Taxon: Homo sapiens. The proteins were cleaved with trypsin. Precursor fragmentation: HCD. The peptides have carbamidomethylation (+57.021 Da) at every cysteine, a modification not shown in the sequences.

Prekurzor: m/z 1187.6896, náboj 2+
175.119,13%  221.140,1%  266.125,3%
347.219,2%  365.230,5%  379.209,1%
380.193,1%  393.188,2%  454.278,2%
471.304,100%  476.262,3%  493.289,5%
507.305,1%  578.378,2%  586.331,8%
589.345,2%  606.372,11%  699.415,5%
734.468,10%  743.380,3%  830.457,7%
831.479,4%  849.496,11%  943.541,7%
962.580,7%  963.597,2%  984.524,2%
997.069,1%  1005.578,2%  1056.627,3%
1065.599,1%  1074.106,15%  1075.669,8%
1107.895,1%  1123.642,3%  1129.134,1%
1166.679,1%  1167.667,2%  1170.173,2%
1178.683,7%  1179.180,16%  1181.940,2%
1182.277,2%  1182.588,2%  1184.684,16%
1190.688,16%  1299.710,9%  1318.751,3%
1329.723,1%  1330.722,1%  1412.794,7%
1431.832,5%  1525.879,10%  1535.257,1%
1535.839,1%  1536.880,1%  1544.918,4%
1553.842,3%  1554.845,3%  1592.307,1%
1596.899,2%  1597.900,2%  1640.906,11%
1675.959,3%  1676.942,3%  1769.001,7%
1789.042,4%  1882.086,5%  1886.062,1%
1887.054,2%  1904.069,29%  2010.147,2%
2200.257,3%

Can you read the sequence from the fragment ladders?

The precursor appears at m/z 1187.6896 with charge 2+; its neutral mass is 2373.365 Da.

y ladder from the C-terminus, baseline water + proton = 19.018:
y1 175.119: +156.101 = R
y? 471.304: +296.185 = an unresolved gap
y? 586.331: +115.027 = D
y? 699.415: +113.084 = L/I
y? 830.457: +131.042 = M
y? 943.541: +113.084 = L/I
y? 1056.627: +113.086 = L/I
y? 1184.684: +128.057 = Q
y? 1299.710: +115.026 = D
y? 1412.794: +113.084 = L/I
y? 1525.879: +113.085 = L/I
y? 1640.906: +115.027 = D
y? 1769.001: +128.095 = K
y? 1882.086: +113.085 = L/I
y? 2010.147: +128.061 = Q
Going from the last y ion to the whole peptide (MH+): 364.22 = an unresolved gap

b series, reading in from the N-terminus, initial value a proton (1.007):
b? 365.230: +364.223 = an unresolved gap
b? 493.289: +128.059 = Q
b? 606.372: +113.083 = L/I
b? 734.468: +128.096 = K
b? 849.496: +115.028 = D
b? 962.580: +113.084 = L/I
b? 1075.669: +113.089 = L/I
b? 1190.688: +115.019 = D
b? 1318.751: +128.063 = Q
b? 1431.832: +113.081 = L/I
b? 1544.918: +113.086 = L/I
b? 1675.959: +131.041 = M
b? 1789.042: +113.083 = L/I
b? 1904.069: +115.027 = D
b? 2200.257: +296.188 = an unresolved gap
How far from the last b ion to MH+ minus water? 156.10 = R

What the steps support is (364.223 Da)QLKDLLDQLLMLD(296.188 Da)R; they leave the rest open. Read L as L or I.

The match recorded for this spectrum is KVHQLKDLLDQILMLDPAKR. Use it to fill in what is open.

364.223: KVH, 364.222 by calculation
296.188: PAK, 296.185 by calculation
Calculated mass 2373.357 Da; observed 2373.365 Da.

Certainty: 0.99
Peaks accounted for: {"175.119": "y1", "266.125": "int. HQ", "347.219": "b3-H2O", "365.230": "b3", "379.209": "int. HQL", "454.278": "y4-NH3", "471.304": "y4", "476.262": "b4-NH3", "493.289": "b4", "507.305": "int. HQLK", "578.378": "a5", "586.331": "y5", "589.345": "b5-NH3", "606.372": "b5", "699.415": "y6", "734.468": "b6", "830.457": "y7", "831.479": "b7-H2O", "849.496": "b7", "943.541": "y8", "962.580": "b8", "997.069": "y17-NH3^2", "1005.578": "y17^2", "1056.627": "y9", "1065.599": "y18-NH3^2", "1074.106": "y18^2", "1075.669": "b9", "1123.642": "y19^2", "1166.679": "y10-H2O", "1167.667": "y10-NH3", "1178.683": "p-H2O^2", "1179.180": "p-NH3^2", "1184.684": "y10", "1190.688": "b10", "1299.710": "y11", "1318.751": "b11", "1412.794": "y12", "1431.832": "b12", "1525.879": "y13", "1544.918": "b13", "1640.906": "y14", "1675.959": "b14", "1769.001": "y15", "1789.042": "b15", "1882.086": "y16", "1886.062": "b16-H2O", "1887.054": "b16-NH3", "1904.069": "b16", "2010.147": "y17", "2200.257": "b19"}